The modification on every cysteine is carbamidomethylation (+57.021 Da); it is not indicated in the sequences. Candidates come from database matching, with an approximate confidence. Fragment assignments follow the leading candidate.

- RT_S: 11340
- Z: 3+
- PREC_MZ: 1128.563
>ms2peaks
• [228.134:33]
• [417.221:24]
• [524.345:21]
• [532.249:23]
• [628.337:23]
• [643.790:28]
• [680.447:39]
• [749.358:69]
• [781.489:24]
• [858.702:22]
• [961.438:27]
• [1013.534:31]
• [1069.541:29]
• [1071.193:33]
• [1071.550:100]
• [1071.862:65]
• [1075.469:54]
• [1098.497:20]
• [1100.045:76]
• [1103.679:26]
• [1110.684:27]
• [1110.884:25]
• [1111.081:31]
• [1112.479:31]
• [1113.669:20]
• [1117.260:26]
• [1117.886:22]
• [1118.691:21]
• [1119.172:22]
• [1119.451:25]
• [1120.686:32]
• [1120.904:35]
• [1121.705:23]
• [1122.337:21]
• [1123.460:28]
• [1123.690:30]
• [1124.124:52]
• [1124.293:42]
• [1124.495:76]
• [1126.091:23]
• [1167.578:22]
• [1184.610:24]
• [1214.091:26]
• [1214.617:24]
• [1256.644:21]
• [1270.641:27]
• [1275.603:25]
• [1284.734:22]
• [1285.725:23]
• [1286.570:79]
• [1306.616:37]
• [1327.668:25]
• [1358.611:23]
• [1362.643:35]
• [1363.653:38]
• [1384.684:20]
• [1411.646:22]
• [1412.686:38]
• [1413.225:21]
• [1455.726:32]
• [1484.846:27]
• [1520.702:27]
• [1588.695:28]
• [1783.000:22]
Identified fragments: 1286.570 (y11); 1100.045 (y21++); 749.358 (y6); 1455.726 (y28++); 1588.695 (y15); 643.790 (y11++); 1184.610 (b12); 1167.578 (b12-NH3)
Best hit: GNPGFSGLNLNIPILSSLGSSAPSESHPSDFQR with an M+1 precursor
Assignment confidence: 30%
Could also be: GNPGFSGLNLN(deam)IPILSSLGSSAPSESHPSDFQR, 25%; something else, 45%

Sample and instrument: The sample is from Homo sapiens. Sample details: material: cell lysate tryptic digest; method: 1D RP UHPLC-MS/MS, 240 min gradient. Enzymatic digestion was performed using trypsin. The peptide ions were fragmented by HCD.